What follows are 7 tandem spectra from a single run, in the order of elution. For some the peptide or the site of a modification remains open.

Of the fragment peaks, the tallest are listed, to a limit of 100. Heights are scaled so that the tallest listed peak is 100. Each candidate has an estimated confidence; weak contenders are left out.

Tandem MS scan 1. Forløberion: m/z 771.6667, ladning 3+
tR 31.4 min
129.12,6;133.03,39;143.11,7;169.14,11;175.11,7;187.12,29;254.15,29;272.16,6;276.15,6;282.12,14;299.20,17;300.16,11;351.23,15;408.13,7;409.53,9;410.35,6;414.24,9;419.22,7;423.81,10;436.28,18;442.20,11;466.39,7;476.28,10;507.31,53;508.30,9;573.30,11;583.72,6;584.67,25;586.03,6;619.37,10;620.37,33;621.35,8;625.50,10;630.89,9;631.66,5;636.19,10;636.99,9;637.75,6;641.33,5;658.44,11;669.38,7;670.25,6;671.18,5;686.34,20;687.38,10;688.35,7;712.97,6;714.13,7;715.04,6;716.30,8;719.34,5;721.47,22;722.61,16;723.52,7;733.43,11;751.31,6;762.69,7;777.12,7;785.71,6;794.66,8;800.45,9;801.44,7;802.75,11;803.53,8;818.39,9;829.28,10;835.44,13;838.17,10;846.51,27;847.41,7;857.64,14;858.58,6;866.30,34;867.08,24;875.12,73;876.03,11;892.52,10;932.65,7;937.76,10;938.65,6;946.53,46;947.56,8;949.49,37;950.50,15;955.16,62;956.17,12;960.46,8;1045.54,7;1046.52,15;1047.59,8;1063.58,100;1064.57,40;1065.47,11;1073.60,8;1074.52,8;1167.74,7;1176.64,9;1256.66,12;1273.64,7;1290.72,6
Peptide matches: {"EGIC[Carbamidomethyl]GSC[Carbamidomethyl]AM[Carbamidomethyl]NINGGNTLAC[Carbamidomethyl]TR": "55%", "anything else": "45%"}
Labelled peaks: 169.14 (b2-H2O); 175.11 (y1); 187.12 (b2); 254.15 (y4(2+)); 272.16 (a3); 276.15 (y2); 282.12 (b3-H2O); 419.22 (y3-NH3); 436.28 (y3); 442.20 (b4-H2O); 507.31 (y4); 508.30 (y4 13C); 620.37 (y5); 621.35 (y5 13C); 721.47 (y6); 818.39 (y7-NH3 or b8-NH3); 835.44 (y7); 846.51 (y15-H2O(2+)); 892.52 (y8); 949.49 (y9); 950.50 (y9 13C); 1045.54 (y10-H2O); 1046.52 (y10-NH3); 1047.59 (y10-NH3 13C); 1063.58 (y10); 1064.57 (y10 13C); 1176.64 (y11); 1273.64 (y12-NH3); 1290.72 (y12)

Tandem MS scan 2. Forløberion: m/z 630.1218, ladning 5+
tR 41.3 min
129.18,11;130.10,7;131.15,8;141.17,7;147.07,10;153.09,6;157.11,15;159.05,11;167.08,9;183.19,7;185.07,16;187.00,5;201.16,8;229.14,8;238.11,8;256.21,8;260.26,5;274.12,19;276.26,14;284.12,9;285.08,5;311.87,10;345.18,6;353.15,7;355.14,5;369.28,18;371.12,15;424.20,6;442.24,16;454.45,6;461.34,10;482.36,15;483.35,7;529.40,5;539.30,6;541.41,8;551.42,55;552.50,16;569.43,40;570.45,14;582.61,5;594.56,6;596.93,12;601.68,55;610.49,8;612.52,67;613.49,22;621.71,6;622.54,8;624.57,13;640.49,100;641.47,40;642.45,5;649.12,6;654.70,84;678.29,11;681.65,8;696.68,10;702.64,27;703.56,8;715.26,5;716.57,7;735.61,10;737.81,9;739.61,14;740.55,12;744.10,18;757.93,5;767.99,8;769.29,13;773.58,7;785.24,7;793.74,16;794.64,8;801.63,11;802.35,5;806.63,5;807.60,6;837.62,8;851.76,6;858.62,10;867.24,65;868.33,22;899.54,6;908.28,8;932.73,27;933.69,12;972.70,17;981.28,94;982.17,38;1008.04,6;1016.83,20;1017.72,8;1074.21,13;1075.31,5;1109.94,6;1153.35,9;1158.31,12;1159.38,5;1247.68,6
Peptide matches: unidentified

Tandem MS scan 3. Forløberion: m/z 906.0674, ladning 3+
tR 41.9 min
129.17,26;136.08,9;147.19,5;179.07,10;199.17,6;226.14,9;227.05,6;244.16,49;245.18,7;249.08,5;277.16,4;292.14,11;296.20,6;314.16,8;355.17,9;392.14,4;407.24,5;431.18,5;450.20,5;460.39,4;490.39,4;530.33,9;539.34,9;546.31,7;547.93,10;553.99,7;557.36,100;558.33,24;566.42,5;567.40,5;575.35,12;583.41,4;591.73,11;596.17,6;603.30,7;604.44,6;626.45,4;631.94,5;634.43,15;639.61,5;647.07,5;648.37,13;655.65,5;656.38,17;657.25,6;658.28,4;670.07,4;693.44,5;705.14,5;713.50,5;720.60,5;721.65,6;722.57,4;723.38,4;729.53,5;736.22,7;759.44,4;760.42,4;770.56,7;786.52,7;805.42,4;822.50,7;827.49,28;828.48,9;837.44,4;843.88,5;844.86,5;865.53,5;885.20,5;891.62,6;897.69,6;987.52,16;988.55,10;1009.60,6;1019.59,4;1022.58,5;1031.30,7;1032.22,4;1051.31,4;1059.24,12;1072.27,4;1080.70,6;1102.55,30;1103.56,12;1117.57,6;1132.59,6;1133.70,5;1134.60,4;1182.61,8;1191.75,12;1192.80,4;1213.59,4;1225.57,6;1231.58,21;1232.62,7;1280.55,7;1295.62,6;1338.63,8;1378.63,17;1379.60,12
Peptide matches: {"[Carbamyl]-YKDSAQKDDMIFEDC[Carbamidomethyl]GNVPSEPK": "40%", "YKDSAQK[Carbamyl]DDMIFEDC[Carbamidomethyl]GNVPSEPK": "20%", "YK[Carbamyl]DSAQKDDMIFEDC[Carbamidomethyl]GNVPSEPK": "5%", "anything else": "35%"}
Localization is not certain.
Labelled peaks for the leading candidate: 129.17 (y1-H2O); 136.08 (imm Y); 147.19 (y1); 179.07 (a1); 244.16 (y2); 355.17 (y3-H2O); 450.20 (b3); 460.39 (y4); 539.34 (y5-H2O or b13(3+)); 547.93 (b9(2+)); 557.36 (y5); 558.33 (y5 13C); 656.38 (y6); 657.25 (y6 13C); 770.56 (y7); 827.49 (y8); 828.48 (y8 13C); 865.53 (b14(2+)); 987.52 (y9); 988.55 (y9 13C); 1080.70 (b18(2+)); 1102.55 (y10); 1103.56 (y10 13C); 1191.75 (y21(2+)); 1213.59 (y11-H2O); 1225.57 (b10); 1231.58 (y11); 1232.62 (y11 13C); 1338.63 (b11); 1378.63 (y12); 1379.60 (y12 13C)

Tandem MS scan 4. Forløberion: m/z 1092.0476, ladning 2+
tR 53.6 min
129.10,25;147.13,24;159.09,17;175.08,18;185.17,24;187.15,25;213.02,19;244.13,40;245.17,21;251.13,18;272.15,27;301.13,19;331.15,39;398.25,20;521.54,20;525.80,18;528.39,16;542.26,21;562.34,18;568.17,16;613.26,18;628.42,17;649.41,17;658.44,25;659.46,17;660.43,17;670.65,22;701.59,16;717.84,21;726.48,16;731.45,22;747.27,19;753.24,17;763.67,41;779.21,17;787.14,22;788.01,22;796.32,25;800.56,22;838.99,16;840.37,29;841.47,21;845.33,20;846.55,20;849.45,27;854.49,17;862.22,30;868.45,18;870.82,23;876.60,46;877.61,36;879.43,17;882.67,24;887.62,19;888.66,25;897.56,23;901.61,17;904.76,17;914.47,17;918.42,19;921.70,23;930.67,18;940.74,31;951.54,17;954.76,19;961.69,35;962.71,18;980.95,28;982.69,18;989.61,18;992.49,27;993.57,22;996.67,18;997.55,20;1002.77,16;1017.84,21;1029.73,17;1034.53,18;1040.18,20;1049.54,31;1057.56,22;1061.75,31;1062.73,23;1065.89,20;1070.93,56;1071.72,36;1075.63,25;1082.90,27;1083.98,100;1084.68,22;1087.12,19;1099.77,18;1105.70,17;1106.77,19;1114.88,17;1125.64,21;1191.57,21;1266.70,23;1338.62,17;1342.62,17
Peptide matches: {"[Carbamyl]-FNGGGHINHTIFWTNLSPK": "75%", "anything else": "25%"}
Labelled peaks: 129.10 (y1-H2O); 147.13 (y1); 159.09 (imm W); 244.13 (y2); 331.15 (y3); 613.26 (b6); 726.48 (b7); 840.37 (b8); 845.33 (y7); 854.49 (y14(2+)); 992.49 (y8); 993.57 (y8 13C); 1082.90 (p-H2O(2+)); 1083.98 (p-NH3(2+)); 1105.70 (y9); 1191.57 (b11); 1338.62 (b12)

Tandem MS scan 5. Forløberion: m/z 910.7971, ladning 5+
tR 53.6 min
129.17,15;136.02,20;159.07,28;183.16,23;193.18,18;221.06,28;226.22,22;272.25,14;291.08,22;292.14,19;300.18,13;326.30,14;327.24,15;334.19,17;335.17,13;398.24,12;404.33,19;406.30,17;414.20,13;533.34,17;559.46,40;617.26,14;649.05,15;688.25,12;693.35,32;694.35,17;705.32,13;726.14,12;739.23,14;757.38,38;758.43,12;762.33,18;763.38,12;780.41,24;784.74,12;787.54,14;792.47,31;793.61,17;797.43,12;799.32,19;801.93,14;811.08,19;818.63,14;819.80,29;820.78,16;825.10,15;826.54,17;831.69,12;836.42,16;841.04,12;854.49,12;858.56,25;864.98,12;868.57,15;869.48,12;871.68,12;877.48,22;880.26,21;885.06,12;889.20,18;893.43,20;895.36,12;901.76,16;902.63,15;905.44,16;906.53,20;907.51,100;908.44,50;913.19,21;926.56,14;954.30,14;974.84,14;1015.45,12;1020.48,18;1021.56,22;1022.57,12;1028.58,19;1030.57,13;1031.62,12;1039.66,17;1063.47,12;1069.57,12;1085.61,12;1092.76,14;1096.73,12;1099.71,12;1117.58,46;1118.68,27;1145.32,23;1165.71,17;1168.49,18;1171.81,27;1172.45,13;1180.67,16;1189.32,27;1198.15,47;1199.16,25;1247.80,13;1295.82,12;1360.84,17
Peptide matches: {"GYIWN[Deamidated]YGAIPQTWEDPGHSDKHTGC[Carbamidomethyl]C[Carbamidomethyl]GDNDPIDVC[Carbamidomethyl]EIGSK": "40%", "GYIWNYGAIPQTWEDPGHSDKHTGC[Carbamidomethyl]C[Carbamidomethyl]GDNDPIDVC[Carbamidomethyl]EIGSK via the M+1 peak": "20%", "GYIWNYGAIPQTWEDPGHSDKHTGC[Carbamidomethyl]C[Carbamidomethyl]GDN[Deamidated]DPIDVC[Carbamidomethyl]EIGSK": "5%", "anything else": "35%"}
Labelled peaks for the leading candidate: 129.17 (y1-H2O); 136.02 (imm Y); 159.07 (imm W); 193.18 (a2); 221.06 (b2); 291.08 (y3); 334.19 (b3); 404.33 (y4); 533.34 (y5); 559.46 (y10(2+)); 617.26 (b5-H2O or y11(2+)); 693.35 (y6); 694.35 (y6 13C); 780.41 (b6-H2O); 792.47 (y7); 793.61 (y7 13C); 907.51 (y8); 908.44 (y8 13C); 926.56 (b8); 1020.48 (y9); 1021.56 (b9-H2O); 1022.57 (b9-H2O 13C); 1117.58 (y10); 1118.68 (y10 13C); 1145.32 (b20(2+) or b30(3+)); 1189.32 (y21(2+))

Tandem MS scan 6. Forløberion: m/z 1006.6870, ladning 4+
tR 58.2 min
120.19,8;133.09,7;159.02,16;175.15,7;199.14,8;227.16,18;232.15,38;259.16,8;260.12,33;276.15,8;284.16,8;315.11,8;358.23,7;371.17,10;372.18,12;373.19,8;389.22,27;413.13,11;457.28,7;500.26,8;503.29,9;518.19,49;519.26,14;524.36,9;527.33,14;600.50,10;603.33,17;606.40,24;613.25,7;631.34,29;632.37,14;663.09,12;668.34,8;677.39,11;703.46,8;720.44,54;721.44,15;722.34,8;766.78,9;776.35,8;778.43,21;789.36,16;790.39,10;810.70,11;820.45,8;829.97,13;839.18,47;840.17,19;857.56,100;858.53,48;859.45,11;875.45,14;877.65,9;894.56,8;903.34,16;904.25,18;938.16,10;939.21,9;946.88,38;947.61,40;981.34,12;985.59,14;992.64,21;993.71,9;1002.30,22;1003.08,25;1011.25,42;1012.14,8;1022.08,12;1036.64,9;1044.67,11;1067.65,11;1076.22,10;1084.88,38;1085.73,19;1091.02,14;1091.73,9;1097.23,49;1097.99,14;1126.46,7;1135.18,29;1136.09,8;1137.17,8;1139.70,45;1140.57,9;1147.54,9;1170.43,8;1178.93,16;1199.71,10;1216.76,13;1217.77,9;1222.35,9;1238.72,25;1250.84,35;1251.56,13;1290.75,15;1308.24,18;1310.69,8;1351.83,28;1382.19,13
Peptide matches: {"EEDEEEELEEGTIDVTEFLSM[Oxidation]TQQDSHNPLRDSR": "25%", "anything else": "75%"}
Labelled peaks: 120.19 (imm F); 175.15 (y1); 259.16 (b2); 503.29 (b4); 663.09 (y11(2+)); 857.56 (y7); 858.53 (y7 13C); 894.56 (y15(2+)); 1139.70 (y19(2+)); 1216.76 (b31(3+)); 1382.19 (y24(2+))

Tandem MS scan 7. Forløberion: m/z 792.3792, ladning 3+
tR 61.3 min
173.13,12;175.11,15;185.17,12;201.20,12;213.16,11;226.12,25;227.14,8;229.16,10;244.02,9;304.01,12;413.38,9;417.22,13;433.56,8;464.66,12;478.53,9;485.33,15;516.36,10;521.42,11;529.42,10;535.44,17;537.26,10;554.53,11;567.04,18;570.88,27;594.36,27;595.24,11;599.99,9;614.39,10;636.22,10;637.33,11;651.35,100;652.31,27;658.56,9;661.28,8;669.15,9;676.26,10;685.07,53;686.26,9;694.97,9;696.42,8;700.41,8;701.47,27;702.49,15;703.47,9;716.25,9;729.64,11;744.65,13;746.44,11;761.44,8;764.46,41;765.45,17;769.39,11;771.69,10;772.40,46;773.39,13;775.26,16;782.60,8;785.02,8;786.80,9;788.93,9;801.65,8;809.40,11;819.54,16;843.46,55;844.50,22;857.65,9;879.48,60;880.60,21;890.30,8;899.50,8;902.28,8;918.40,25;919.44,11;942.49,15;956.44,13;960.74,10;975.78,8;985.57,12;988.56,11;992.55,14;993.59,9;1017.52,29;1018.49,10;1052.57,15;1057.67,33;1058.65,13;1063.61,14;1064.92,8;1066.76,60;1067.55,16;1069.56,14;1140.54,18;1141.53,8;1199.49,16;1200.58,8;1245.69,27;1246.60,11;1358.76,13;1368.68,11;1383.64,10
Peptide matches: {"[Carbamyl]-SIPDGTEHGDFLALDLGGTNFR": "80%", "anything else": "20%"}
Labelled peaks: 175.11 (y1); 226.12 (b2-H2O); 537.26 (y4); 594.36 (y5); 595.24 (y5 13C); 614.39 (b6); 651.35 (y6); 652.31 (y6 13C); 746.44 (y7-H2O); 764.46 (y7); 765.45 (y7 13C); 879.48 (y8); 880.60 (y8 13C); 960.74 (y18(2+)); 992.55 (y9); 993.59 (y9 13C); 1057.67 (y20-H2O(2+)); 1063.61 (y10); 1066.76 (y20(2+)); 1199.49 (b11); 1200.58 (b11 13C); 1383.64 (b13)

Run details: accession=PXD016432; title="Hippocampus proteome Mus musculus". Sample origin: Mus musculus. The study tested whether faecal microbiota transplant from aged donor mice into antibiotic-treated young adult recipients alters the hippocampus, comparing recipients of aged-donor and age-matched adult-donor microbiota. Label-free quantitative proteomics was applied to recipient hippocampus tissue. Protease: trypsin. The instrument in this experiment was Orbitrap Fusion ETD; ions were fragmented by HCD. Fragments were measured at unit resolution, so match them within 0.5 m/z.